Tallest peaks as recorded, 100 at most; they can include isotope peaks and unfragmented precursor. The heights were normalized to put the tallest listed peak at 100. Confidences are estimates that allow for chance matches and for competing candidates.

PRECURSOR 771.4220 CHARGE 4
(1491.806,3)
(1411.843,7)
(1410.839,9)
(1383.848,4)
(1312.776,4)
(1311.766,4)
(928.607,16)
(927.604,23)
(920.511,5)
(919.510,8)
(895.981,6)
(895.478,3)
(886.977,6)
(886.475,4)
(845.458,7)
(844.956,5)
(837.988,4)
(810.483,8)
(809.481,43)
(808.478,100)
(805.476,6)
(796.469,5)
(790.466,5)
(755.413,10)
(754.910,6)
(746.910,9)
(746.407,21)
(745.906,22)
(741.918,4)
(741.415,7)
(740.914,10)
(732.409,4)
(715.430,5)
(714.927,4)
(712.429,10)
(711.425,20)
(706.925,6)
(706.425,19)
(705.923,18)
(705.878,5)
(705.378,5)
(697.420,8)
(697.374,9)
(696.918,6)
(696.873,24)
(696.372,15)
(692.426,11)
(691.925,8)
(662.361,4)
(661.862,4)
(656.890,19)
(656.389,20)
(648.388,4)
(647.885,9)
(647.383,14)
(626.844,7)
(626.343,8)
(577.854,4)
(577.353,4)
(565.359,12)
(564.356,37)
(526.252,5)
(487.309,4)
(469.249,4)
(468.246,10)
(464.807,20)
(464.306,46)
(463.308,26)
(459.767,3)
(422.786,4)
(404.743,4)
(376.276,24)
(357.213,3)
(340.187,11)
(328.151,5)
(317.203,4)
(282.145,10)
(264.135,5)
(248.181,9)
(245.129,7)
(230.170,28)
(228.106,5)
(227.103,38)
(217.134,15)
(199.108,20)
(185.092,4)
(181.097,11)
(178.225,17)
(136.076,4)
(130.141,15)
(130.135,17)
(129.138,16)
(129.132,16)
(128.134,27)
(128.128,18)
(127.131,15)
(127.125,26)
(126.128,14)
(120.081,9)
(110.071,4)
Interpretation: [TMT6plex]-SAVK[TMT6plex]T[Phospho]PEASVPTTPELQPFTSK[TMT6plex] (prob. 0.99)
Calculated mass: 3081.6608 Da
Protein: Mediator of DNA damage checkpoint protein 1 (Mdc1, Q5PSV9)
Protein's organism: Mus musculus
Residues the ladder does not order: A2-V3, T5-E7, P11-Q17
Marked peaks:
ion	m/z
y1	376.28
y2	463.31
y3	564.36
y4	711.43
y5	808.48
y5++	404.74
b1	317.20
b3	487.31
b4++	422.79
b7++	626.34
b8++	661.86
b9++	705.38
b10++	754.91
y5-H2O	790.47
y6-NH3	919.51
y6-H2O++	459.77
b5-H3PO4	927.60
b5-H3PO4++	464.31
b7-H3PO4++	577.35
b9-H3PO4	1311.77
b9-H3PO4++	656.39
b9-H2O++	696.37
b10-H3PO4	1410.84
b10-H3PO4++	705.92
b10-H2O++	745.91
b12-H2O++	844.96
b13-H2O++	895.48
b13-NH3++	895.98
internal PT-H2O	181.10
internal PT	199.11
internal PF-CO	217.13
internal PE	227.10
internal PF	245.13
internal TPE	328.15
internal PEL	340.19
internal PELQ	468.25
internal PTTPE	526.25
immonium F	120.08
tag ion	230.17
tag reporter	126.13
tag reporter	127.13
tag reporter	127.13
tag reporter	128.13
tag reporter	128.13
tag reporter	129.13
tag reporter	129.14
tag reporter	130.14
tag reporter	130.14
internal PE M+1	228.11
b5-H3PO4++ M+1	464.81
internal PELQ M+1	469.25
y3 M+1	565.36
b7-H3PO4++ M+1	577.85
b7++ M+1	626.84
b9-H3PO4++ M+1	656.89
b8++ M+1	662.36
b9-H2O++ M+1	696.87
b9-H2O++ M+2	697.37
b9++ M+1	705.88
b10-H3PO4++ M+1	706.43
b10-H3PO4++ M+2	706.93
y4 M+1	712.43
b10-H2O++ M+1	746.41
b10-H2O++ M+2	746.91
b10++ M+1	755.41
y5 M+1	809.48
y5 M+2	810.48
b12-H2O++ M+1	845.46
y6-NH3 M+1	920.51
b5-H3PO4 M+1	928.61
b9-H3PO4 M+1	1312.78
b10-H3PO4 M+1	1411.84

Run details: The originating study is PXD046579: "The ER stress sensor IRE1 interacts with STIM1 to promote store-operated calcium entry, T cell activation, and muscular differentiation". Biological source: Mus musculus. Phosphoproteomic comparison of IRE1 knockout mouse embryonic fibroblasts with knockout cells re-expressing HA-tagged IRE1, grown in 25 mM glucose medium. Biological replicates of both genotypes were TMT-labelled, pooled and analysed in a single multiplexed run after phosphopeptide enrichment. Experimental condition: strain: mouse embryonic fibroblasts; material: cells; medium: 25 mM glucose medium; extract: Fe-NTA phosphopeptide enrichment; mixed genotypes: IRE1 knockout and IRE1 knockout with IRE1-HA re-expression. Protein digestion was performed with trypsin. Instrument: Orbitrap Fusion Lumos; fragmentation: HCD.